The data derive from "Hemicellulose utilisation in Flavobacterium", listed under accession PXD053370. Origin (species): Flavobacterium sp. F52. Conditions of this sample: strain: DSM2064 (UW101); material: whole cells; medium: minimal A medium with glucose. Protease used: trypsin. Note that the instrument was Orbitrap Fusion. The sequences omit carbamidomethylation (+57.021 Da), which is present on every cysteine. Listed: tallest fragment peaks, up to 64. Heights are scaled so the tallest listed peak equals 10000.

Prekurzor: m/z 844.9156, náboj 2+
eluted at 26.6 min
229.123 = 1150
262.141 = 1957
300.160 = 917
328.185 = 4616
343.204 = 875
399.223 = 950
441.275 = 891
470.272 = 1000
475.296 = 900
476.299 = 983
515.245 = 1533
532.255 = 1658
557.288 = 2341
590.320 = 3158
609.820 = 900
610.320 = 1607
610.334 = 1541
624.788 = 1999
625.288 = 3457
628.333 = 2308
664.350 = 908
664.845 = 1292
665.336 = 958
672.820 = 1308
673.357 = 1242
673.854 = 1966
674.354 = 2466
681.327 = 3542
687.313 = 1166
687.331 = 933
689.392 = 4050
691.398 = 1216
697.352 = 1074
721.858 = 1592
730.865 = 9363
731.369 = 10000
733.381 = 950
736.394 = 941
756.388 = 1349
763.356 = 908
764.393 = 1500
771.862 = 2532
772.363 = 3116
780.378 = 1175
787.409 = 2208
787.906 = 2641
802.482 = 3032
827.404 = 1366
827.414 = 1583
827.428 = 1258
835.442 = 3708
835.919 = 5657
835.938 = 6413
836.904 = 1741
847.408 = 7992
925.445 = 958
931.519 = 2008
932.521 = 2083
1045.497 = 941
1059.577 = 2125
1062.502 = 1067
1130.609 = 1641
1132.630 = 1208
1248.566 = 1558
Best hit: DIVLGEHFEQMKDK, very high
PTMs: none; Molecular formula: C74H117N19O24S; Monoisotopic mass: 1687.8240 Da; Precursor error: -4.3 ppm; Share of listed intensity explained: 43%; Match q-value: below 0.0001
Annotated peaks: b2+ 229.12; y2+ 262.14; b3+ 328.19; int(VLGE) 399.22; b4+ 441.28; y10++ 624.79; y11-NH3++ 672.82; y11++ 681.33; y12-H2O++ 721.86; y12++ 730.87; y12++ 13C 731.37; a7+ 736.39; b13-NH3++ 763.36; b7+ 764.39; b13++ 771.86; b13++ 13C 772.36; y13++ 787.41; y13++ 13C 787.91; p-H2O++ 835.92; y7+ 925.45; y8-NH3+ 1045.50; y8+ 1062.50; y10+ 1248.57